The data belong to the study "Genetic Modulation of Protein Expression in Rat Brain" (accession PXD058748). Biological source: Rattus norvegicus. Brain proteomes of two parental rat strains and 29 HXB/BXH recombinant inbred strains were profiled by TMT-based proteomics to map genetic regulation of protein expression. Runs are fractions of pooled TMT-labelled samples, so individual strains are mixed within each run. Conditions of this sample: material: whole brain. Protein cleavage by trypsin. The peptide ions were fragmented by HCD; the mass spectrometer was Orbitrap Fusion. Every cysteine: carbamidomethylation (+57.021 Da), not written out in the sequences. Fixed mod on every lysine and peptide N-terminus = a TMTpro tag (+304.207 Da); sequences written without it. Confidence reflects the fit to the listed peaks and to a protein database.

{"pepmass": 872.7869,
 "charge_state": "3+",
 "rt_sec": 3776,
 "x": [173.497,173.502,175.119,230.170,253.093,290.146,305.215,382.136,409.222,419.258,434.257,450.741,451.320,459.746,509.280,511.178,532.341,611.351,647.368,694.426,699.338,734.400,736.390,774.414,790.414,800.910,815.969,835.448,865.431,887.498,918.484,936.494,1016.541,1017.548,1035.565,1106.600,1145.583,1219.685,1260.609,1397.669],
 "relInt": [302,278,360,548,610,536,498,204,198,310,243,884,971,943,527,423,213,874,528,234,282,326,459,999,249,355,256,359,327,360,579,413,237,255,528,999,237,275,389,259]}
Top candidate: NLDSTTVAIHDEEIYCK
Certainty: 99%
Mods: only the fixed ones
Mass error: -0.4 ppm
Explained intensity: 69%
Cleavages seen: 16 of 16
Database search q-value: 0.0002
Source protein: Cysteine and glycine-rich protein 2 (Csrp2, Q62908)
Species: Rattus norvegicus
Observed mass: 2615.339 Da
Order not shown by the fragments: none
Ion assignments:
774.414  y3
1106.600  b8
451.320  y1
611.351  y2
253.093  int(HD)
918.484  b6-H2O
647.368  b3
1035.565  b7
305.215  tag ion
736.390  b11 2+
511.178  int(HDEE)
936.494  b6
1260.609  y7
887.498  y4
835.448  b5
800.910  b12 2+
865.431  b13 2+
734.400  b4
419.258  b1
699.338  y8 2+
1219.685  b9
1397.669  y8
1017.548  b7-H2O
1016.541  y5
1145.583  y6
532.341  b2
382.136  int(HDE)